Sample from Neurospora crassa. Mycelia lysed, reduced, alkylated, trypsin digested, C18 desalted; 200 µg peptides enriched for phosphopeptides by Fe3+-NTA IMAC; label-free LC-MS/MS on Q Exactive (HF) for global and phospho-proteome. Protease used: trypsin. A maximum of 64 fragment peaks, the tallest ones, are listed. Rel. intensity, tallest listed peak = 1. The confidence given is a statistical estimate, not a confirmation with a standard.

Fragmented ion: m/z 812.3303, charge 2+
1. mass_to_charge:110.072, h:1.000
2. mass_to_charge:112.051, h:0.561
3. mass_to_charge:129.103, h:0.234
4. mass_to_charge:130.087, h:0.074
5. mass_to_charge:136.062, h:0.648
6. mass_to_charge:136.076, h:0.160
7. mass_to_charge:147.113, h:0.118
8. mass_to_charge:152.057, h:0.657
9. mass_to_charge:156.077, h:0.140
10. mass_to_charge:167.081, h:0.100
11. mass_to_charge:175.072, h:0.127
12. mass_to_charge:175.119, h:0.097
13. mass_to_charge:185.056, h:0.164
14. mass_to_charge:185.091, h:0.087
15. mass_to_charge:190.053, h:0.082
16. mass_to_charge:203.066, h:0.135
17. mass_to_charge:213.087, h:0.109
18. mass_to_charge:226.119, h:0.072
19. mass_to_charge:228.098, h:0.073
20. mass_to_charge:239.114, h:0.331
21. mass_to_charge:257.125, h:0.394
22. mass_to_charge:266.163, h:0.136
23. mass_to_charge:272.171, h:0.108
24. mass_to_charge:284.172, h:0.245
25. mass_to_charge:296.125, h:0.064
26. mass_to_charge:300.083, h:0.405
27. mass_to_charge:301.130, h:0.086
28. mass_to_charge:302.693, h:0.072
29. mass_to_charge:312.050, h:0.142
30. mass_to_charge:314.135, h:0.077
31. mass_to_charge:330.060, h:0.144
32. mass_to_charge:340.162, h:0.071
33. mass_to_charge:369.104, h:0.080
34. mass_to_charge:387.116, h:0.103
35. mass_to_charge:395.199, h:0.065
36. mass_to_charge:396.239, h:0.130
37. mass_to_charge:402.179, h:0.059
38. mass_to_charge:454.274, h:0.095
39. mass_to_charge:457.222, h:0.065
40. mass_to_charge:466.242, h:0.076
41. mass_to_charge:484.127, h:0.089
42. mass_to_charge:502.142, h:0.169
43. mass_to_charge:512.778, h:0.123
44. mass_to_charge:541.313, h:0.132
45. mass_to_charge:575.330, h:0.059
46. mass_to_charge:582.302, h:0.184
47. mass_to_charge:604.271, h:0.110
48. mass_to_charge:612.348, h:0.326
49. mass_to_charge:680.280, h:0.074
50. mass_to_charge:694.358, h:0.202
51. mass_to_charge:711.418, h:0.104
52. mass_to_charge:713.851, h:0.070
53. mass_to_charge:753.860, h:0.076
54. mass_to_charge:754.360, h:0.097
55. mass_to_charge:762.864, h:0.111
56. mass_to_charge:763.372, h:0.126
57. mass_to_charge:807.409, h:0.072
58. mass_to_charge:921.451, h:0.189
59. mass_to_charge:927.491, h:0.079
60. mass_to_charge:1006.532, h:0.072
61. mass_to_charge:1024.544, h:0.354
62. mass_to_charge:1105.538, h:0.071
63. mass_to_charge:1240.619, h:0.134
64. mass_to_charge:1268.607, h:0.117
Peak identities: 147.113 -> y1+, 284.172 -> y2+, 454.274 -> y4+, 541.313 -> y5+, 612.348 -> y6+, 711.418 -> y7+, 927.491 -> y9+, 1024.544 -> y10+, 512.778 -> y10++, 203.066 -> b2+, 129.103 -> y1-H2O+, 130.087 -> y1-NH3+, 266.163 -> y2-H2O+, 1006.532 -> y10-H2O+, 185.056 -> b2-H2O+, 300.083 -> b3-H2O+, 387.116 -> b4-H3PO4+, 502.142 -> b5-H3PO4+, 175.072 -> a2+, 296.125 -> internal PDT-H2O, 314.135 -> internal PDT, 110.072 -> H immonium
Matches:
1. DSDS[+79.9663]DPDTVASGLHK, 0.80
2. DS[+79.9663]DSDPDTVASGLHK, 0.20
From protein: Acetyl-coenzyme A transporter 1 (NCU09101, Q7SFP9)
Organism: Neurospora crassa
Precursor neutral mass: 1622.646 Da